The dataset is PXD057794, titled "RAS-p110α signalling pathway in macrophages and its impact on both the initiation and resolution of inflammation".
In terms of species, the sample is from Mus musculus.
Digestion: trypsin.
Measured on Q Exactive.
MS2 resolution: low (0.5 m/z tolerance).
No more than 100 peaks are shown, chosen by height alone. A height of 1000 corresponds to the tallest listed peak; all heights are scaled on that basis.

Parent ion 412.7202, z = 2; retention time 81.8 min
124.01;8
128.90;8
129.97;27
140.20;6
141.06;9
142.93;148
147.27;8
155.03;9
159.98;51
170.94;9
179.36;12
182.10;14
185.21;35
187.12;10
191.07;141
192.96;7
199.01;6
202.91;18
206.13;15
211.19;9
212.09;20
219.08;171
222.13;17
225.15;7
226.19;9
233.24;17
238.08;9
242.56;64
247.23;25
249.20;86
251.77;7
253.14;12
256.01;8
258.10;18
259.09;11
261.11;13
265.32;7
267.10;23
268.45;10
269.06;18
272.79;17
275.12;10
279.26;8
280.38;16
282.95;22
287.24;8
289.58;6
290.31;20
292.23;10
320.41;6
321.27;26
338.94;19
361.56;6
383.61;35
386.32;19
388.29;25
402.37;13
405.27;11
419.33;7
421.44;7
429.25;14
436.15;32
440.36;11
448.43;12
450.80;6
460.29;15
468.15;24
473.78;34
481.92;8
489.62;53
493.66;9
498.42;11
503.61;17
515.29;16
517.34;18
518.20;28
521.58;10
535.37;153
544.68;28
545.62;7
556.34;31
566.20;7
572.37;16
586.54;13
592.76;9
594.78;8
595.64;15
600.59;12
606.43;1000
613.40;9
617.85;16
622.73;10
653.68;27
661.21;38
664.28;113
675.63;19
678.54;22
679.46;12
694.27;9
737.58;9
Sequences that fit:
#1 SMAFLQK (90%)
Mods: none; Chemical formula: C37H61N9O10S; Mass error: -0.4 ppm; Share of listed intensity explained: 47%; Bond coverage: 4 of 6; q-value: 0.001; Source protein: Platelet-activating factor acetylhydrolase (Pla2g7, Q60963); Protein positions: 387-393; Neutral mass: 823.426 Da; Specificity: one end was not made by the enzyme; Order not shown by the fragments: S1-M2, L5-Q6
Interpreted peaks:
191.07: a2
219.08: b2
388.29: y3
535.37: y4
606.43: y5
661.21: b6-NH3
678.54: b6
679.46: b6 iso1